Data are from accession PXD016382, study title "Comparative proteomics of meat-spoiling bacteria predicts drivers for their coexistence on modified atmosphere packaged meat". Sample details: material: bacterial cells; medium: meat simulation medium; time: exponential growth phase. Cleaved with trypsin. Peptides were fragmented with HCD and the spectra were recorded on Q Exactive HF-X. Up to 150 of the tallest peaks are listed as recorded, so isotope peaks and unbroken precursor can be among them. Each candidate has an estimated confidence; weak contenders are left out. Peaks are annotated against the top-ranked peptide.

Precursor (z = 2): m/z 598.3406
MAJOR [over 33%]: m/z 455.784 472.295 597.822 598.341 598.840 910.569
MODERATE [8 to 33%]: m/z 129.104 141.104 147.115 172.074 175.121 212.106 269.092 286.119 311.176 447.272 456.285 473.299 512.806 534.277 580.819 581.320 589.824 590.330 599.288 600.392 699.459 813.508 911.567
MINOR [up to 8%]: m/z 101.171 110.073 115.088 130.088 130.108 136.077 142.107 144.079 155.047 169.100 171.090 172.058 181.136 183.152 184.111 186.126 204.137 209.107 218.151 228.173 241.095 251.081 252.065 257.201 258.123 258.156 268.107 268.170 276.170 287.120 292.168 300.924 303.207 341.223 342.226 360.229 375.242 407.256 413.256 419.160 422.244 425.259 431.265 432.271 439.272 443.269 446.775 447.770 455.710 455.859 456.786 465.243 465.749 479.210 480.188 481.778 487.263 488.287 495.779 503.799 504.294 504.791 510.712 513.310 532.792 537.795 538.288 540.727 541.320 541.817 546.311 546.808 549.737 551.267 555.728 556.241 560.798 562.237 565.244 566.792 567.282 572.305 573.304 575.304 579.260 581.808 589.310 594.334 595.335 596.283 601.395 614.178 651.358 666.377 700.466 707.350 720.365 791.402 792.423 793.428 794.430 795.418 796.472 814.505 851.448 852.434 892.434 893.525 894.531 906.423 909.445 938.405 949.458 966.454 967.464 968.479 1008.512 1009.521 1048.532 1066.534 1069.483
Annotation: y1 = 175.121 | y2 = 276.170 | y3 = 375.242 | y4 = 472.295 | y5 = 600.392 | y6 = 699.459 | y7 = 813.508 | y7++ = 407.256 | y8++ = 455.784 | y9++ = 512.806 | y10++ = 541.320 | b2 = 172.074 | b3 = 286.119 | b6 = 596.283 | y7-NH3 = 796.472 | y8-NH3 = 893.525 | y8-H2O++ = 446.775 | y8-NH3++ = 447.272 | y9-H2O++ = 503.799 | y9-NH3++ = 504.294 | b2-NH3 = 155.047 | b3-H2O = 268.107 | b3-NH3 = 269.092 | b5-H2O = 479.210 | b5-NH3 = 480.188 | b6-NH3 = 579.260 | a2 = 144.079 | a3 = 258.123 | precursor-NH3++ = 589.824 | precursor++ = 598.341 | internal NP-CO = 184.111 | internal NP = 212.106 | internal VK = 228.173 | internal PNV = 311.176 | internal PNVK = 439.272 | b3 isotope = 287.120 | y8-NH3++ isotope = 447.770 | y8++ isotope = 456.285 | y8++ 2nd isotope = 456.786 | y4 isotope = 473.299 | y9++ isotope = 513.310 | y10++ isotope = 541.817 | precursor-NH3++ isotope = 590.330 | precursor++ isotope = 598.840 | y5 isotope = 601.395 | y6 isotope = 700.466 | y7 isotope = 814.505 | y8-NH3 isotope = 894.531
Ranking:
1. NGNPNVKPVTR: near certain, 99%
Modifications: none | Calculated mass: 1194.6469 Da | Explained intensity: 55% | Backbone bonds with an ion: 10 of 10 | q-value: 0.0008 | Protein's organism: Brochothrix thermosphacta | Measured neutral mass: 1194.667 Da | Specificity: one end was not made by the enzyme | Residues whose order the peaks leave open: none